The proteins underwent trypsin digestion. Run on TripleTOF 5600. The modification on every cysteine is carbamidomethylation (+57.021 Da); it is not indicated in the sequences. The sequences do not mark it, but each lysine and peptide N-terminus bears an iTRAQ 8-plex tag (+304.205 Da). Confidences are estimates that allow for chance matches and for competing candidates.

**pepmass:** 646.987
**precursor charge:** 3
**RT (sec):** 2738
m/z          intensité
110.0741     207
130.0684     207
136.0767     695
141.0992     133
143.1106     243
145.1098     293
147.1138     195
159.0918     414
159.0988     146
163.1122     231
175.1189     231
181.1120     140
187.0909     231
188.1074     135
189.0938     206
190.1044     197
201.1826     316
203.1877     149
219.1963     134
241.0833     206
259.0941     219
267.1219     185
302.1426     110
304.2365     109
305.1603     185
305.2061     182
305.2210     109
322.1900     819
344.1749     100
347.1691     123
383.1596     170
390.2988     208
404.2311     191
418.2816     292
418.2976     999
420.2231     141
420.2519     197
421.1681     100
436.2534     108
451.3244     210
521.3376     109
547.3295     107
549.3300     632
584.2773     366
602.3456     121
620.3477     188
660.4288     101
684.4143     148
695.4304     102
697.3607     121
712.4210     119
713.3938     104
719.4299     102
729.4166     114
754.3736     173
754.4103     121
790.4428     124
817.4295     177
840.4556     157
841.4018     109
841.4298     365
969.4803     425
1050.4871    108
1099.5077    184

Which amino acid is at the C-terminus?
The residue is arginine (R).

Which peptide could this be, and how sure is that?
#1 LMYQEESGLFDFR: 0.99

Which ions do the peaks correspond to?
immonium Y	136.0767
y1	175.1189
y2-NH3	305.1603
y2	322.1900
a1	390.2988
b1	418.2976
internal-YQE	421.1681
a2	521.3376
b2	549.3300
y4	584.2773
a3	684.4143
y5	697.3607
y6	754.3736
b4	840.4556
y7	841.4298
y9	1099.5077

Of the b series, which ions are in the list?
b1, b2 and b4.